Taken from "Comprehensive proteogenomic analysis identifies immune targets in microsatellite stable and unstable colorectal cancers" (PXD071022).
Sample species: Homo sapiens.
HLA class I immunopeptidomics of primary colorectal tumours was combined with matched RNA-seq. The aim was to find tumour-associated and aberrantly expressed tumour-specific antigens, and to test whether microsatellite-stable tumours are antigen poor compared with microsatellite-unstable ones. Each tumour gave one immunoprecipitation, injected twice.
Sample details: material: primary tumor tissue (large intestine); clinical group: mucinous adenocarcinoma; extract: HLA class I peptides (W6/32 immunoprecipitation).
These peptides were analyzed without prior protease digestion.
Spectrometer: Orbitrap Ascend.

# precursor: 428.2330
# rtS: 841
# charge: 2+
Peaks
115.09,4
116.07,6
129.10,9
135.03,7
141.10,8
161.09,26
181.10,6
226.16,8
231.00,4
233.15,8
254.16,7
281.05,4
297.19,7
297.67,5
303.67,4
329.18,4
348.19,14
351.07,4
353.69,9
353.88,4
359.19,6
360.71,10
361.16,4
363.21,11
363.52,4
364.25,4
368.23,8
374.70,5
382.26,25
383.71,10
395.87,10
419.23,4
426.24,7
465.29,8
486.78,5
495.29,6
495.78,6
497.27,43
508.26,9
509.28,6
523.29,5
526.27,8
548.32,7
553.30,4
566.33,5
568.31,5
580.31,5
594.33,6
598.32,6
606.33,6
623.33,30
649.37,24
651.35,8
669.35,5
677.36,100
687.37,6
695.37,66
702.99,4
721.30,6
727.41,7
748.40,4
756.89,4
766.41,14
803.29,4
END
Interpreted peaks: 161.09 = y2 | 359.19 = y4 | 687.37 = y7 | 297.19 = b3 | 368.23 = b4 | 497.27 = b5 | 594.33 = b6 | 297.67 = b6^2 | 695.37 = b7 | 348.19 = b7^2 | 766.41 = b8 | 383.71 = b8^2 | 677.36 = b7-H2O | 748.40 = b8-H2O | 374.70 = b8-H2O^2 | 141.10 = a2 | 566.33 = a6 | 419.23 = p-H2O^2 | 226.16 = PK internal | 329.18 = KAE internal | 426.24 = PKAE internal | 523.29 = PKAEP internal
Candidates, best first:
  APKAEPTAA (confidence 0.95)
Modifications: none; Mass error: +1.9 ppm; Intensity explained: 53%; Backbone bonds with an ion: 7 of 8; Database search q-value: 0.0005; From protein: Dihydrolipoyllysine-residue succinyltransferase component of 2-oxoglutarate dehydrogenase complex, mitochondrial (DLST, P36957); Location: 163-171; Measured neutral mass: 854.451 Da; Order not shown by the fragments: A1-P2